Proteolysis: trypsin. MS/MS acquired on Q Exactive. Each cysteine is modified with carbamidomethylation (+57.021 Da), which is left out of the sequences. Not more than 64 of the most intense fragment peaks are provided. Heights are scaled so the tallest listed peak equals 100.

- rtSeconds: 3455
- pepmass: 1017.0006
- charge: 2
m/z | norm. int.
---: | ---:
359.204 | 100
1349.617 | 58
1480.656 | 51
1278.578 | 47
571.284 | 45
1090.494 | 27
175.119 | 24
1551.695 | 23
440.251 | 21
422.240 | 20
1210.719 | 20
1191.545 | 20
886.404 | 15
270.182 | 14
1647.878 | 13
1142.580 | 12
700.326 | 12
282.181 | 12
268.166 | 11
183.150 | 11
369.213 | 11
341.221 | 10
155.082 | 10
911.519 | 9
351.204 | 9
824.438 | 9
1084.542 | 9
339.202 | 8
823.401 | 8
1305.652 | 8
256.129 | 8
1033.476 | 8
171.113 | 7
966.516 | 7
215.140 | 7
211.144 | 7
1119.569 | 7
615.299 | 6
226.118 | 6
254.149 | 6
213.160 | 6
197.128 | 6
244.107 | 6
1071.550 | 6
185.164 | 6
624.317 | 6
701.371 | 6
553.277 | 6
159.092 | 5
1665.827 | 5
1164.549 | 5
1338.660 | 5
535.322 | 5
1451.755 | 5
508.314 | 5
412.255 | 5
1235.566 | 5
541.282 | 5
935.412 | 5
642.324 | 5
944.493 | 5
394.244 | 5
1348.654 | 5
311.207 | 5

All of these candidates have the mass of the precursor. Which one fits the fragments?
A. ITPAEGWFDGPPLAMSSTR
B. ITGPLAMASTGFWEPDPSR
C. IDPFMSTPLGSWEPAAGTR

ITGPLAMASTGFWEPDPSR, labeled B.

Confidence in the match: probable, 90%
Fragment annotation: 155.082 -> int. GP, 159.092 -> immonium W, 175.119 -> y1, 183.150 -> int. PL-CO, 197.128 -> b2-H2O, 211.144 -> int. PL, 215.140 -> b2, 254.149 -> b3-H2O, 256.129 -> int. TGP, 268.166 -> int. GPL, 282.181 -> int. PLA, 339.202 -> int. GPLA, 341.221 -> a4, 351.204 -> b4-H2O, 359.204 -> y3, 369.213 -> b4, 535.322 -> b6-H2O, 553.277 -> y5-H2O, 571.284 -> y5, 700.326 -> y6, 824.438 -> b9-H2O, 886.404 -> y7, 1033.476 -> y8, 1090.494 -> y9, 1191.545 -> y10, 1278.578 -> y11, 1349.617 -> y12, 1480.656 -> y13, 1551.695 -> y14